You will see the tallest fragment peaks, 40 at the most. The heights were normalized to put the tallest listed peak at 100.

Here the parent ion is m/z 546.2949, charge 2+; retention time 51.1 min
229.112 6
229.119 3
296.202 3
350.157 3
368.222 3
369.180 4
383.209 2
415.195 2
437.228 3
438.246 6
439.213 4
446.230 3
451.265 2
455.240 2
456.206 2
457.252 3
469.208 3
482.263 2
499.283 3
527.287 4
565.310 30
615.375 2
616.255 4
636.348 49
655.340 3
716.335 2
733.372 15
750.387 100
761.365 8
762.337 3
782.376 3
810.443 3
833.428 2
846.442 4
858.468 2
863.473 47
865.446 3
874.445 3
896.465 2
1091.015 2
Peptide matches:
- DLLNAQYVR, 0.99
Formula: C48H78N14O15; Theoretical neutral mass: 1090.5771 Da; Mass error: -1.7 ppm; From protein: Surface antigen (SAMN05444388_101477, A0A1M5GMC7)
Explained peaks:
| m/z | ion |
|---|---|
| 229.12 | b2 |
| 439.21 | b4-NH3 |
| 527.29 | b5 |
| 565.31 | y4 |
| 636.35 | y5 |
| 655.34 | b6 |
| 733.37 | y6-NH3 |
| 750.39 | y6 |
| 846.44 | y7-NH3 |
| 863.47 | y7 |

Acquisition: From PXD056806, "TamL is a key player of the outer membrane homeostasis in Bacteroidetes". Sample organism: Flavobacterium johnsoniae. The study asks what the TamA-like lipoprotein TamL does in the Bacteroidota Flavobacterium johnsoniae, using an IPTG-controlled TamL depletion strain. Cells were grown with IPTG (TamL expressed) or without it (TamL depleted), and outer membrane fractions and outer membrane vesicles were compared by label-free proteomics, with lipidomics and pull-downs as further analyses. Experimental condition: medium: CYE medium. Proteins were cut into peptides with trypsin. Acquisition instrument: timsTOF Pro.